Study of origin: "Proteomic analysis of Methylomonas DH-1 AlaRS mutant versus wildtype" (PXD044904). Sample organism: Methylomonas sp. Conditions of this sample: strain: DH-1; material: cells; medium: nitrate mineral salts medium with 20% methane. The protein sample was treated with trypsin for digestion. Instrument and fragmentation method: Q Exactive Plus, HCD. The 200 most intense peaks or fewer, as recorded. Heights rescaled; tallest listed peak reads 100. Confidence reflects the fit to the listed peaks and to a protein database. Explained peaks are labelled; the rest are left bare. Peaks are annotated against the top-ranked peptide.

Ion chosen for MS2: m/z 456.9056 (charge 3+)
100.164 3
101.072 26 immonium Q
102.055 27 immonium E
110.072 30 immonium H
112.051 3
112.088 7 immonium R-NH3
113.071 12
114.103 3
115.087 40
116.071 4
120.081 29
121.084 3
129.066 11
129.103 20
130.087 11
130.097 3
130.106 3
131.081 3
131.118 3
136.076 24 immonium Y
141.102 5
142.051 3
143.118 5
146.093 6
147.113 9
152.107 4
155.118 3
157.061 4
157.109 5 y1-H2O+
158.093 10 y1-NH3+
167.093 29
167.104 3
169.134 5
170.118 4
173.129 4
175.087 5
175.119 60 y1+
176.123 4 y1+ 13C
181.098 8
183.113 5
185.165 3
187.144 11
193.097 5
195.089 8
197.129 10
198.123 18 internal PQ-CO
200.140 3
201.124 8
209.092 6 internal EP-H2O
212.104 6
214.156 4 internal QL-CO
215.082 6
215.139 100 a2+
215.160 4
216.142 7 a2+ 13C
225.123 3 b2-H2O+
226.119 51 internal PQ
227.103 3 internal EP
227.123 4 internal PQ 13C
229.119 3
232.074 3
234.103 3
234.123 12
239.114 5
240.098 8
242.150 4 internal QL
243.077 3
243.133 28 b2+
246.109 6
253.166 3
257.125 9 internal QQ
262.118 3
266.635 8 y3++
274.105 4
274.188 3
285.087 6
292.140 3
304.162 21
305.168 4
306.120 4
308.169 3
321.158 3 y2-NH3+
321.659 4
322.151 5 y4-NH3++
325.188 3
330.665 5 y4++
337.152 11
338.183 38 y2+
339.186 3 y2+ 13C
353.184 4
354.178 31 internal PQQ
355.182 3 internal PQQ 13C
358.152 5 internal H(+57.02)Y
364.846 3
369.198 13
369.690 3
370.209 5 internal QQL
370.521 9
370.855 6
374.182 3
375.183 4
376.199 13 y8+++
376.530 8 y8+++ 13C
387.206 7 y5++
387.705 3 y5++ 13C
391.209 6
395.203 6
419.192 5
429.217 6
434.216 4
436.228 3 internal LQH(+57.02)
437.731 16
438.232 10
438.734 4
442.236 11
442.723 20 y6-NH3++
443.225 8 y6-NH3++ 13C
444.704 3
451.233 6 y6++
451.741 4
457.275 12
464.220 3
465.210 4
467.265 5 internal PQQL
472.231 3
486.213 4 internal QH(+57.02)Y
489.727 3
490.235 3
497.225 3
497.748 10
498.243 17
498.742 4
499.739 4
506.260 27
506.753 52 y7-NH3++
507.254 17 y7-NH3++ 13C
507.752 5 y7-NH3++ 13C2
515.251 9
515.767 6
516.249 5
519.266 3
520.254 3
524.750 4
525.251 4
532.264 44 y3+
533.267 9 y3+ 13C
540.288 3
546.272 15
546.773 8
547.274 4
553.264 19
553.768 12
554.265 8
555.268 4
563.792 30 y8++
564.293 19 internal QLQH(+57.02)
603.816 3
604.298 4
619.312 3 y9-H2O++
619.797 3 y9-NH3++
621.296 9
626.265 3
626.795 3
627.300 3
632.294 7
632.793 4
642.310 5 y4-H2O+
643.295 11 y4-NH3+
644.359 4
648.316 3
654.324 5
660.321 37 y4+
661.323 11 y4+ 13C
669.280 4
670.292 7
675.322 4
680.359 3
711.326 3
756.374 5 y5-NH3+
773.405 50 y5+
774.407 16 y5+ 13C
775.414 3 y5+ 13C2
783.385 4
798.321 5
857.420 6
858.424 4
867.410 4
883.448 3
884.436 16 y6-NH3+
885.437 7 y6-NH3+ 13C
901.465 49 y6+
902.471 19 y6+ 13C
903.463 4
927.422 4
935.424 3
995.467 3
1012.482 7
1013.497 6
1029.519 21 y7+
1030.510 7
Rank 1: IEPQQLQH(+57.02)YR
Confidence: 65%
Not ruled out: LEPQQLQH(+57.02)YR 10%; another sequence or form 25%